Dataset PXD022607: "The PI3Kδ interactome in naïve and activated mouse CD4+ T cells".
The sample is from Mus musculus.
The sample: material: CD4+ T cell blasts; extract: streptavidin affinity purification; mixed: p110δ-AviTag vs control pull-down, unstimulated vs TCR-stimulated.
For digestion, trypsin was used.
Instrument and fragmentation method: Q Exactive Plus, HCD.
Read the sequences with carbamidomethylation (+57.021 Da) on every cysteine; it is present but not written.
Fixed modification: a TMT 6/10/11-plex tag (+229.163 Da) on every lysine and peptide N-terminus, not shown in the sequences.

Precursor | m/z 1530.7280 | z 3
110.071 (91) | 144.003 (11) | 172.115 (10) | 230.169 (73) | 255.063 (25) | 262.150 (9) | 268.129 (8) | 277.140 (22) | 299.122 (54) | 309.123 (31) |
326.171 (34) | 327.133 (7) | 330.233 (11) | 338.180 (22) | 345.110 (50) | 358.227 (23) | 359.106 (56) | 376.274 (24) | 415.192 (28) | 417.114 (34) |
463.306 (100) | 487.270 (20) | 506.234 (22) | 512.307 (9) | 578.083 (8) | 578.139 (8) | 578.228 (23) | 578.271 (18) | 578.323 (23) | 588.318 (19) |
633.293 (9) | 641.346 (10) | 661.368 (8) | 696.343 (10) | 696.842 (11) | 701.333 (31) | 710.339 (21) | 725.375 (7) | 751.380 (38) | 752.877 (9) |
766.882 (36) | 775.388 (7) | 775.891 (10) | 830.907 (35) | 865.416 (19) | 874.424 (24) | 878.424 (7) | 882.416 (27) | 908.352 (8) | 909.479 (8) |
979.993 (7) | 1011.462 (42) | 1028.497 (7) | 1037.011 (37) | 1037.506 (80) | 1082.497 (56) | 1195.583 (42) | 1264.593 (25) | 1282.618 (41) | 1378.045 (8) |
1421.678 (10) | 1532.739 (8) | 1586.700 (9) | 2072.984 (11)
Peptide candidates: {"QETYMEALSHLQSPLDPSTLLEEVCVEQCTFM(ox)DSK": "secure"}
Precursor error: -2.3 ppm | Share of listed intensity explained: 65% | Cleavages seen: 17 of 34
Fragment ions: Imm-H at 110.071 | intact tag at 230.169 | internal PLD at 326.171 | a1 at 330.233 | internal LSH at 338.180 | b1 at 358.227 | y1 at 376.274 | y2 at 463.306 | b2 at 487.270 | internal PSTLL at 512.307 | b3 at 588.318 | internal PSTLLE at 641.346 | y4-CH4SO at 661.368 | b10-H2O^2 at 701.333 | b10^2 at 710.339 | y4 at 725.375 | b4 at 751.380 | b11^2 at 766.882 | b12^2 at 830.907 | b13-H2O^2 at 865.416 | b13^2 at 874.424 | b5 at 882.416 | y6-CH4SO at 909.479 | b6 at 1011.462 | b16-NH3^2 at 1028.497 | b16^2 at 1037.011 | b16^2 M+1 at 1037.506 | b7 at 1082.497 | b8 at 1195.583 | b9-H2O at 1264.593 | b9 at 1282.618 | b11 at 1532.739 | b16 at 2072.984